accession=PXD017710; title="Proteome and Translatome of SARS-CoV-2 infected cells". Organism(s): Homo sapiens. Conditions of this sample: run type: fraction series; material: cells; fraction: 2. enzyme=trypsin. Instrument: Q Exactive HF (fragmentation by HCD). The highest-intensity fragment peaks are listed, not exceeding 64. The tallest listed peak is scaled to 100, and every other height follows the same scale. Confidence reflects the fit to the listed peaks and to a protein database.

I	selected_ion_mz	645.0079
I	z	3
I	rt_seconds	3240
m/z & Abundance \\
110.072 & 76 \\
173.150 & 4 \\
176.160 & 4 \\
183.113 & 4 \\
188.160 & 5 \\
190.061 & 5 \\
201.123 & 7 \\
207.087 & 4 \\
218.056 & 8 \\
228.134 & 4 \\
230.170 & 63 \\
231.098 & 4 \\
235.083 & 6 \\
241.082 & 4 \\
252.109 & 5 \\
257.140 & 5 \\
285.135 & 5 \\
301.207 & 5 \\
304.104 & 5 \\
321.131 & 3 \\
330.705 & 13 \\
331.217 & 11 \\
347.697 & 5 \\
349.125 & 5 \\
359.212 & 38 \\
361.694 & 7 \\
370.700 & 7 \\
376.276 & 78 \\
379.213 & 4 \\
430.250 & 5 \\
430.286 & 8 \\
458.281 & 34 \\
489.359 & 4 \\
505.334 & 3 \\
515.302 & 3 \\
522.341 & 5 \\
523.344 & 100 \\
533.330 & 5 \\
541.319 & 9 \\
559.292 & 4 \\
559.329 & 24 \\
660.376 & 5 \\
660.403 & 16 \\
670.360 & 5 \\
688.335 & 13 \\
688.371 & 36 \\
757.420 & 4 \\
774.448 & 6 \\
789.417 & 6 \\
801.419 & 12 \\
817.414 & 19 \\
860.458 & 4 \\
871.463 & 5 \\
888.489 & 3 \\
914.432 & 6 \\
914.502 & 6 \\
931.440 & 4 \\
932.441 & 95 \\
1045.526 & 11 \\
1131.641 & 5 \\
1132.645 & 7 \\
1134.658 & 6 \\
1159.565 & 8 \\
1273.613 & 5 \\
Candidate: [+229.1629]-EVTEEDLNNHFK[+229.1629]
Est. probability: 0.99
PTMs: a TMT 6/10/11-plex tag on the N-terminus and a TMT 6/10/11-plex tag on K12
Precursor error: +1.3 ppm
Intensity explained: 82%
Bonds covered: 11 of 11
Source protein: 3-hydroxyisobutyryl-CoA hydrolase, mitochondrial (HIBCH, Q6NVY1)
Taxon: Homo sapiens
Neutral mass: 1932.002 Da
Order not shown by the fragments: none
Fragment assignments: 376.276 y1, 523.344 y2, 660.403 y3, 330.705 y3++, 774.448 y4, 888.489 y5, 359.212 b1, 458.281 b2, 559.329 b3, 688.371 b4, 817.414 b5, 932.441 b6, 1045.526 b7, 1159.565 b8, 1273.613 b9, 505.334 y2-H2O, 757.420 y4-NH3, 379.213 y4-NH3++, 871.463 y5-NH3, 541.319 b3-H2O, 670.360 b4-H2O, 914.432 b6-H2O, 331.217 a1, 430.286 a2, 660.376 a4, 789.417 a5, 183.113 int(VT-H2O), 201.123 int(VT), 228.134 int(LN), 231.098 int(TE), 252.109 int(NH), 257.140 int(HF-CO), 285.135 int(HF), 110.072 immonium H, 230.170 whole tag